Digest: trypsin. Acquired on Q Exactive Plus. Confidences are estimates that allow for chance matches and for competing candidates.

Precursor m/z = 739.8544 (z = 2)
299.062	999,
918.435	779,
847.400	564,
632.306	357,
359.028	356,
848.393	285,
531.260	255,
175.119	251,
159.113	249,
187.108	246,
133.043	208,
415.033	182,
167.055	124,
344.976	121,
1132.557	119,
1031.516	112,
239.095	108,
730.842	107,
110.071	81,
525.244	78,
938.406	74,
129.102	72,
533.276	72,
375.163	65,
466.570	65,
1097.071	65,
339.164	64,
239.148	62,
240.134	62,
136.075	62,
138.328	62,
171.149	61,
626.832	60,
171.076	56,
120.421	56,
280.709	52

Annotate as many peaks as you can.
133.04 -> immonium C(cam) | 159.11 -> a(2) | 175.12 -> y(1) | 187.11 -> b(2) | 531.26 -> y(7) | 632.31 -> b(6) | 730.84 -> precursor-H2O^2+ | 847.40 -> b(8) | 918.44 -> y(11) | 1031.52 -> y(12) | 1132.56 -> y(13)

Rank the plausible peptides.
#1 SVC(cam)TLASQTGGGGGAR | 99%

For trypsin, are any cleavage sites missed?
Count: 0.

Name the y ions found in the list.
y1, y7, y11, y12 and y13.